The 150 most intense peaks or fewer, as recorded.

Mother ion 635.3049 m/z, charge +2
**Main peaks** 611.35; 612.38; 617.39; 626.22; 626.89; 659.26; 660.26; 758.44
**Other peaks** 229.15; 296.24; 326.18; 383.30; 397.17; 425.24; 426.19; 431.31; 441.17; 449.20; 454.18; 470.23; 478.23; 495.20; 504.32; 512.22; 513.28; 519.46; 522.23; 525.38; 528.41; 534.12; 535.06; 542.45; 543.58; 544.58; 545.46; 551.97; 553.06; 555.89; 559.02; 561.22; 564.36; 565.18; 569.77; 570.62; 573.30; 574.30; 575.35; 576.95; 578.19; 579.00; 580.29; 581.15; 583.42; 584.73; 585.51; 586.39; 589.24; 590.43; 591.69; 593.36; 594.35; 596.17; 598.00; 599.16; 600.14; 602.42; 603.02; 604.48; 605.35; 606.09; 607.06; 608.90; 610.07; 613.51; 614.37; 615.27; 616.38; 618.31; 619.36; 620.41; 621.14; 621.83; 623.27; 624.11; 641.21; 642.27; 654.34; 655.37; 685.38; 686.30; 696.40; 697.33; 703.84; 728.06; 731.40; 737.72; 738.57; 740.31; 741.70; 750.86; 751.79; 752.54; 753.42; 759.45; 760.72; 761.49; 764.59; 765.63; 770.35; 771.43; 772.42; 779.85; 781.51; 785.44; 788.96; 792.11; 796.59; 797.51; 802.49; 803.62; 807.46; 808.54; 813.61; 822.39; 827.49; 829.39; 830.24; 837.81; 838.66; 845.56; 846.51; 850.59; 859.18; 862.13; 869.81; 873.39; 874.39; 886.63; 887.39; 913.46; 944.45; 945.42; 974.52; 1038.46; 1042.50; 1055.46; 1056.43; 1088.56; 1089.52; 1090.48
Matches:
  TLPEGIFDTNY (firm, 99%)
Formula: C58H84N12O20 | Calculated mass: 1268.5925 Da | Explained intensity: 50% | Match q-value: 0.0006 | Organism: Homo sapiens | Neutral mass: 1268.595 Da | Stretches of unproven order: T1-L2, P3-E4, T9-N10
Peak assignments: 397.17 -> y_3 | 512.22 -> y_4 | 513.28 -> y_4 isotope | 593.36 -> b_6-H2O | 594.35 -> b_6-H2O isotope | 611.35 -> b_6 | 612.38 -> b_6 isotope | 626.22 -> precursor-H2O 2+ | 642.27 -> y_5-NH3 | 659.26 -> y_5 | 660.26 -> y_5 isotope | 758.44 -> b_7 | 759.45 -> b_7 isotope | 772.42 -> y_6 | 829.39 -> y_7 | 830.24 -> y_7 isotope | 873.39 -> b_8 | 874.39 -> b_8 isotope | 1055.46 -> y_9 | 1056.43 -> y_9 isotope | 1088.56 -> b_10 | 1089.52 -> b_10 isotope

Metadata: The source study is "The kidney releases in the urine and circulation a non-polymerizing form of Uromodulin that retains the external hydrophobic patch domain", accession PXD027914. Species of origin: Homo sapiens. The sample: method: Orbitrap Fusion Lumos, chymotrypsin digest, CID. The protease used was chymotrypsin. The technique used to fragment the peptides was CID. Low-resolution MS/MS; allow 0.5 m/z on fragment masses.